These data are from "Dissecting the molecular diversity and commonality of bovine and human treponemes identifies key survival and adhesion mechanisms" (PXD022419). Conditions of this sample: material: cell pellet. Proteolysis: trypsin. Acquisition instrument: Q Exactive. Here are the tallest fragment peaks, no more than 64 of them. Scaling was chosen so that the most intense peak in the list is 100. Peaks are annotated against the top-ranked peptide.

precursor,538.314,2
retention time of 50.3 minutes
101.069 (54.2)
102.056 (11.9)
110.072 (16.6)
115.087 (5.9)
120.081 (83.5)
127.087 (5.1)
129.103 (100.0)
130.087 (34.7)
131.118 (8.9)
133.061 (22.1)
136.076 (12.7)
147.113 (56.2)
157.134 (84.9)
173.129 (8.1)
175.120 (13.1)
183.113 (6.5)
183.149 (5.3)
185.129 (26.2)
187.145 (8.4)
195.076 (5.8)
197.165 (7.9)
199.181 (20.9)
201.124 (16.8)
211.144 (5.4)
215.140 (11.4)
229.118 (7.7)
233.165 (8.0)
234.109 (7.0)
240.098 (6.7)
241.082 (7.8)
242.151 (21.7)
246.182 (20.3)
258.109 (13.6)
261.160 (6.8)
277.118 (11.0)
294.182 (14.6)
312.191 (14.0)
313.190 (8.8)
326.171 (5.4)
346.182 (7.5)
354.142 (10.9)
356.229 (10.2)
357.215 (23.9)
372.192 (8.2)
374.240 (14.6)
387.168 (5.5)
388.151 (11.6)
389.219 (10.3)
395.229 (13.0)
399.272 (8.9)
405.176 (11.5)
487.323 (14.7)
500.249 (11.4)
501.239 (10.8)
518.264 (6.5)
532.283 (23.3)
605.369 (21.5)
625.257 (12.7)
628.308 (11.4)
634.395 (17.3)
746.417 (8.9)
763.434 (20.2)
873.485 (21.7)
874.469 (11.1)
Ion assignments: [(147.113, "y1"), (246.182, "y2"), (374.240, "y3"), (487.323, "y4"), (634.395, "y5"), (763.434, "y6"), (185.129, "b2"), (313.190, "b3"), (129.103, "y1-18"), (130.087, "y1-17"), (356.229, "y3-18"), (357.215, "y3-17"), (746.417, "y6-17"), (873.485, "y7-18"), (874.469, "y7-17"), (157.134, "a2"), (233.165, "internal FL-28"), (240.098, "internal QE-18"), (242.151, "internal LQ"), (258.109, "internal QE"), (261.160, "internal FL"), (277.118, "internal EF"), (387.168, "internal QEF-18"), (389.219, "internal FLQ"), (405.176, "internal QEF"), (518.264, "internal LQEF"), (102.056, "Imm-E"), (120.081, "Imm-F")]
Sequence: ALQEFLQVK
Estimated confidence: 99%
Modifications: none
Theoretical neutral mass: 1074.6073 Da
Backbone bonds with an ion: 7 of 8
Protein: shikimate dehydrogenase (NADP(+)) (FUT82_02890, A0A0B7H2V4)
Location: 339-347
Probably mixed in: DTHVGDPFTLSVGNR [z=3] - y1 175.120, y3 346.182, b3 354.142, y5 532.283, b6 625.257